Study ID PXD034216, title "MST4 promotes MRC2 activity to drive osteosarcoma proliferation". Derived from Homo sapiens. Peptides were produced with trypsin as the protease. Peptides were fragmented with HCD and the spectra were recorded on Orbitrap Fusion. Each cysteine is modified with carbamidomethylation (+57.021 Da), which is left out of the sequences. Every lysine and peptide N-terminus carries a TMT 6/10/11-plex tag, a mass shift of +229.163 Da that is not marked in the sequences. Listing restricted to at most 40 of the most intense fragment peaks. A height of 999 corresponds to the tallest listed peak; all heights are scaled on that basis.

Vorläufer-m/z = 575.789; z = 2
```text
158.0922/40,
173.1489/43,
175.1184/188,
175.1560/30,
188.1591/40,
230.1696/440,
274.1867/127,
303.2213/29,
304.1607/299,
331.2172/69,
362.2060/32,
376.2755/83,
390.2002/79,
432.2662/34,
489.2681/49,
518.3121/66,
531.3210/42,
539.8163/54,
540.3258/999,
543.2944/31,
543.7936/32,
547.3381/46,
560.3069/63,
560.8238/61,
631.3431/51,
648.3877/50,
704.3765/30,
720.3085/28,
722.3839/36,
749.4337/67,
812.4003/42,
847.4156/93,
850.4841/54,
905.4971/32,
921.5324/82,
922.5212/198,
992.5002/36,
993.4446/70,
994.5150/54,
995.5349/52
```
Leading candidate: CVAATDER
ID confidence: secure
Monoisotopic mass: 1149.5651 Da
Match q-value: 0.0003
Precursor neutral mass: 1149.563 Da
Fragment annotation:
| m/z | ion |
|---|---|
| 230.1696 | tag ion |
| 304.1607 | y2 |
| 175.1184 | y1 |
| 847.4156 | b6 |
| 390.2002 | b1 |
| 560.3069 | b3 |
| 631.3431 | b4 |
| 489.2681 | b2 |
| 158.0922 | y1-NH3 |
| 362.2060 | a1 |